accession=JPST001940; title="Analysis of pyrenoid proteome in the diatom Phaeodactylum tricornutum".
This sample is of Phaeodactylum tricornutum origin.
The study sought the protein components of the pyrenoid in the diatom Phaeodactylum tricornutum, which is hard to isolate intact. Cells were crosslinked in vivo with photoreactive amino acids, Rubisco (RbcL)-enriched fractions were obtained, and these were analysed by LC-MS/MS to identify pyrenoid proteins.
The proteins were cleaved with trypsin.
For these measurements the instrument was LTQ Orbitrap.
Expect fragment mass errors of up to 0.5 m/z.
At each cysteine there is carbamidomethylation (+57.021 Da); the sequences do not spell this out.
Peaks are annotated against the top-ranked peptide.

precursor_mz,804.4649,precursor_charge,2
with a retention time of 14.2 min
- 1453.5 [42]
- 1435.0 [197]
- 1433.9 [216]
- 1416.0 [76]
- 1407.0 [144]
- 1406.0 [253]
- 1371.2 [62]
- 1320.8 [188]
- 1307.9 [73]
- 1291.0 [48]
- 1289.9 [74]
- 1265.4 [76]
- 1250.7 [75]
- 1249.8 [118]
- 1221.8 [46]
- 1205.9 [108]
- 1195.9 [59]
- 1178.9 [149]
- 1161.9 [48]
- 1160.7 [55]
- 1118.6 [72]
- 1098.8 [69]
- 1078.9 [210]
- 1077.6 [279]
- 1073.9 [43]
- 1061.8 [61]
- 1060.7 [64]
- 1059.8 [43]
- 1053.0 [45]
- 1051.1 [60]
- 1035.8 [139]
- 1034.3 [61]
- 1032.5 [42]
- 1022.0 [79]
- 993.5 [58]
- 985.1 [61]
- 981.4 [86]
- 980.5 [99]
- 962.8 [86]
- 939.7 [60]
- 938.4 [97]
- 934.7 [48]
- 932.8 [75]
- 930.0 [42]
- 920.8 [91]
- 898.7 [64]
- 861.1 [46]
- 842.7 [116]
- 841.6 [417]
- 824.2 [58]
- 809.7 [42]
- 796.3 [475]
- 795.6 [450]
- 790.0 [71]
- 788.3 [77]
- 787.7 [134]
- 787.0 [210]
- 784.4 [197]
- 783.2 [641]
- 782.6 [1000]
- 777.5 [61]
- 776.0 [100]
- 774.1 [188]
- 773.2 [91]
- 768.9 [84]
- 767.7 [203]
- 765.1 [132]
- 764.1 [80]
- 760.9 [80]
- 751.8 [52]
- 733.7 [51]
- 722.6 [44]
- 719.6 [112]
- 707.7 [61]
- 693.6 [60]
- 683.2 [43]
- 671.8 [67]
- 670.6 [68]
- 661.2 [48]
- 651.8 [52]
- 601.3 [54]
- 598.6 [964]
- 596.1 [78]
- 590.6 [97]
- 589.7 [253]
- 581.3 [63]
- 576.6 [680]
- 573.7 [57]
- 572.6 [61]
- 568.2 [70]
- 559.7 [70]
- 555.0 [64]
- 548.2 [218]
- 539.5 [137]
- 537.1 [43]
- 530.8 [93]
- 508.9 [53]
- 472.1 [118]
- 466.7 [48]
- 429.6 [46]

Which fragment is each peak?
841.6 → y8
548.2 → y10^2
1195.9 → y11
598.6 → y11^2
719.6 → y13^2
767.7 → b7
1035.8 → b10
1249.8 → b12
1320.8 → b13
1433.9 → b14
1077.6 → y10-NH3
1307.9 → y12-NH3
1118.6 → b11-H2O
1416.0 → b14-H2O
795.6 → precursor-H2O^2
768.9 → b7+i
842.7 → y8+i
1250.7 → b12+i
1435.0 → b14+i

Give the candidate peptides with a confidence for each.
AVIETPRGPNTIAIR - very strong